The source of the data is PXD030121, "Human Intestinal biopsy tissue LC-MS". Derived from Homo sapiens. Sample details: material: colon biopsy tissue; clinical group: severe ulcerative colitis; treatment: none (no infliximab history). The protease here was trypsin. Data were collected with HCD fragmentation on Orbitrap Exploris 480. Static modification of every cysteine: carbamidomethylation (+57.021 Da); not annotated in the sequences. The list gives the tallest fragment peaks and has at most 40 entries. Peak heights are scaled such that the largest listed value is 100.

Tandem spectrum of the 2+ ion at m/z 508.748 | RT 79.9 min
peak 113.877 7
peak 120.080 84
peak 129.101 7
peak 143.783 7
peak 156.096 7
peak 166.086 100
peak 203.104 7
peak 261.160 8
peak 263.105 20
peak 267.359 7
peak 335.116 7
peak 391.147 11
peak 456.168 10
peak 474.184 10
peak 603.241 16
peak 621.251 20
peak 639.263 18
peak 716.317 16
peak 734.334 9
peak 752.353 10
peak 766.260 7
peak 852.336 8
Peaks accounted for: 120.080 = immonium F; 166.086 = y1+; 261.160 = internal FL; 391.147 = b4+; 474.184 = b5-H2O+; 621.251 = b6-H2O+; 639.263 = b6+; 734.334 = b7-H2O+; 752.353 = b7+
Rank 1: TSDSTFLVF, 99%
Modifications: none; Elemental formula: C47H69N9O16; Bonds covered: 4 of 8; From protein: Caspase-1 (CASP1, P29466); Protein's organism: Homo sapiens; Neutral mass: 1015.481 Da; Peptide ends: one end was not made by the enzyme